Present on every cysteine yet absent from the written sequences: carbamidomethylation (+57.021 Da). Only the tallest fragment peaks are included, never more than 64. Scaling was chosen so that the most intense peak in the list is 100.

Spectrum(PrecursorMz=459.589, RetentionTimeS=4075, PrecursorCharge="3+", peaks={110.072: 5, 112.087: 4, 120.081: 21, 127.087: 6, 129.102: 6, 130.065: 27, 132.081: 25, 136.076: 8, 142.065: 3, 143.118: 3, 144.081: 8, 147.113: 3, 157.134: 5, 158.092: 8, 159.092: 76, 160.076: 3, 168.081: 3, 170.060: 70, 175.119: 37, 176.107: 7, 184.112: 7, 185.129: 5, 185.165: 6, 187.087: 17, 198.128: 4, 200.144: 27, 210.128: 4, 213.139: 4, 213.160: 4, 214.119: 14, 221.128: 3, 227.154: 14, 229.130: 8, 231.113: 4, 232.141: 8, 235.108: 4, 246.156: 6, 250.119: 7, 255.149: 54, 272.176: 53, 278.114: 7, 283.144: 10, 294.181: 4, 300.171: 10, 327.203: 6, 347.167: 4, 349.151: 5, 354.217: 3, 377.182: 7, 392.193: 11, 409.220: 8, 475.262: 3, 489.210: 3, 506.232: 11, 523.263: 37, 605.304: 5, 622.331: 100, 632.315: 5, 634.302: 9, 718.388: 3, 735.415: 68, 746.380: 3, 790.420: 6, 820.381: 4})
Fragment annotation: 112.087: imm. R-NH3, 120.081: imm. F, 158.092: y1-NH3+, 175.119: y1+, 221.128: a2+, 231.113: b2-H2O+, 232.141: y2+, 347.167: y3+, 475.262: y4+, 746.380: y7+
Suggested sequence: FTALVVVGDKN(+0.98)GR
Probability correct: 0.35
Measured neutral mass: 1375.745 Da

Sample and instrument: Sample origin: Staphylococcus aureus. The sample: strain: SA191REV (sequence type 239); material: cells; medium: LB. The proteins had been digested by trypsin. Which instrument? Q Exactive HF.